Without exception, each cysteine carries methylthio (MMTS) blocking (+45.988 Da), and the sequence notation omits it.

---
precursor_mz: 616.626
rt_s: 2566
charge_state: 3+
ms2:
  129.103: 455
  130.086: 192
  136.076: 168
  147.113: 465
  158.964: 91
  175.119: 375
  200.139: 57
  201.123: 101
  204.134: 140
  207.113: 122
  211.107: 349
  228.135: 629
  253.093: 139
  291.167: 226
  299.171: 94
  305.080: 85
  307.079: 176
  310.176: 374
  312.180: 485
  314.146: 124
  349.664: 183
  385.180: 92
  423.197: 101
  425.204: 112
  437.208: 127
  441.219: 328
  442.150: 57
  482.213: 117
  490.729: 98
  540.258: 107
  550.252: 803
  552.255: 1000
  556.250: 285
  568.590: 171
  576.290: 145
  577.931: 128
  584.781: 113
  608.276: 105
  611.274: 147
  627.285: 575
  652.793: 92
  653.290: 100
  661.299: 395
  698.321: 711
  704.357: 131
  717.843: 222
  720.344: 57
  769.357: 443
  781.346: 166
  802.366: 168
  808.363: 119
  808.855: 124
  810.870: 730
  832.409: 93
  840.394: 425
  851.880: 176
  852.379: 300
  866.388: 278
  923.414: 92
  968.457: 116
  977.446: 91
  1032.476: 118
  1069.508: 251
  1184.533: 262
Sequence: VQADIHDTQAAAADEHR
ID confidence: 99%
Mods: none
Backbone bonds with an ion: 15 of 16
Protein match: TGF-beta-activated kinase 1 and MAP3K7-binding protein 3 (TAB3, Q8N5C8)
Residues: 650-666
Taxon: Homo sapiens
Precursor neutral mass: 1846.856 Da
Stretches of unproven order: V1-Q2
Peak annotations: 810.870 (y15(2+)) | 698.321 (y6) | 228.135 (b2) | 627.285 (y5) | 312.180 (y2) | 769.357 (y7) | 840.394 (y8) | 661.299 (y12(2+)) | 175.119 (y1) | 211.107 (b2-17) | 441.219 (y3) | 556.250 (y4) | 866.388 (y16-17(2+)) | 1184.533 (y11) | 1069.508 (y10) | 717.843 (y13(2+)) | 349.664 (y6(2+)) | 802.366 (y15-17(2+)) | 253.093 (internal HD) | 314.146 (y5(2+)) | 968.457 (y9) | 540.258 (b10(2+)) | 653.290 (y12-17(2+)+i) | 299.171 (b3) | 652.793 (y12-17(2+)) | 385.180 (y7(2+)) | 200.139 (a2)

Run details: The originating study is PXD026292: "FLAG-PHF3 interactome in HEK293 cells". Biological source: Homo sapiens. Sample conditions: strain: HEK293T; material: cells (anti-FLAG immunoprecipitate); time: 48 h after transfection. For digestion, trypsin was used. The peptide ions were fragmented by HCD; the mass spectrometer was Q Exactive.